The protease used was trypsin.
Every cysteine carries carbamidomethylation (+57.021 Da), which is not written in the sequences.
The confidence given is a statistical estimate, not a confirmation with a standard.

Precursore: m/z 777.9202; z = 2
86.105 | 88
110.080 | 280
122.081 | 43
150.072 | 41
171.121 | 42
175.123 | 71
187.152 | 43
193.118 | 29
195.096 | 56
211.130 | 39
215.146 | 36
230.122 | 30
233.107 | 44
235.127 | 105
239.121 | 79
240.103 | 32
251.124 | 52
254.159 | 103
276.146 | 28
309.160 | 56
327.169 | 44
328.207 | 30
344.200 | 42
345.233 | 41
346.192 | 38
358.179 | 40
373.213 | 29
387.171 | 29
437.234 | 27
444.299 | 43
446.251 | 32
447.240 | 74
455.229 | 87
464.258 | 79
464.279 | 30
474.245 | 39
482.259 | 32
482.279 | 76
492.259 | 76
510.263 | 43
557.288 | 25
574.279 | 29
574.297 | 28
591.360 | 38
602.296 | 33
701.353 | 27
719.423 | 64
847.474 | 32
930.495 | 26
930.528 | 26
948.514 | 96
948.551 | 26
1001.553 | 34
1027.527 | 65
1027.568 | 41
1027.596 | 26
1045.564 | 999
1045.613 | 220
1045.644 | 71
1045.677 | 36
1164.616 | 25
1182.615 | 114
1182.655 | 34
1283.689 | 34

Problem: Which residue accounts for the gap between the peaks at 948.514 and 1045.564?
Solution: Gap: 97.050 | Match: proline (P) | Residue mass: 97.053

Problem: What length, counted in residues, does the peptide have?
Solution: 14 residues long.

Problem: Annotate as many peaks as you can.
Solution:
m/z 444.299: y4
m/z 591.360: y5
m/z 719.423: y6
m/z 847.474: y7
m/z 948.514: y8
m/z 1045.564: y9
m/z 1182.655: y10
m/z 1283.689: y11
m/z 373.213: b4
m/z 510.263: b5
m/z 930.528: y8-H2O
m/z 1027.568: y9-H2O
m/z 1164.616: y10-H2O
m/z 492.259: b5-H2O
m/z 327.169: internal PTQ
m/z 602.296: internal PTQQF

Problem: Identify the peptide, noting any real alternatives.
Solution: GTLTHPTQQFVGLR
Estimated probability: 99%

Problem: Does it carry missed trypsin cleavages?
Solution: None.